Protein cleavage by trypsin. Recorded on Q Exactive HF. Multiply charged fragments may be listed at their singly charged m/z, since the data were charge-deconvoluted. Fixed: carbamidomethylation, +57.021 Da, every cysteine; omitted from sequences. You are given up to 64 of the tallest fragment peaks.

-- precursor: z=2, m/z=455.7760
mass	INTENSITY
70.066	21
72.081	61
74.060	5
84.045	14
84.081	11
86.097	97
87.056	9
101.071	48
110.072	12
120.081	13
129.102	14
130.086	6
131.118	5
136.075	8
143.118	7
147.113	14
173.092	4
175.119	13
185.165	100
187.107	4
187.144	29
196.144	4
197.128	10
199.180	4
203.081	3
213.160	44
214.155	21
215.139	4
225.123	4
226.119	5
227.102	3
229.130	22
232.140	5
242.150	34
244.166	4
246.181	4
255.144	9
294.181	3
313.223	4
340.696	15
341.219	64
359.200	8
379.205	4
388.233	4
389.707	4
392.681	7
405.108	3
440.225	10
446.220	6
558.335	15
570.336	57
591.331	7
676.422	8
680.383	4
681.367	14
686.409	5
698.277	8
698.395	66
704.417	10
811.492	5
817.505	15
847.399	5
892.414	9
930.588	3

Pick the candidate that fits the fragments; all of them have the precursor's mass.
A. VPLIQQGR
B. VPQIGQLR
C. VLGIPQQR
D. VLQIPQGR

D

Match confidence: 0.99
Peaks accounted for:
- y1, 175.12
- y2, 232.14
- y4++, 229.13
- y5, 570.34
- y6, 698.40
- b2, 213.16
- b3, 341.22
- y4-NH3, 440.23
- y6-NH3, 681.37
- a2, 185.17
- a3, 313.22
- int. LQ-CO, 214.16
- int. PQ, 226.12
- int. LQ, 242.15
- immonium P, 70.07
- immonium V, 72.08
- immonium Q-NH3, 84.05
- immonium L/I, 86.10
- immonium Q, 101.07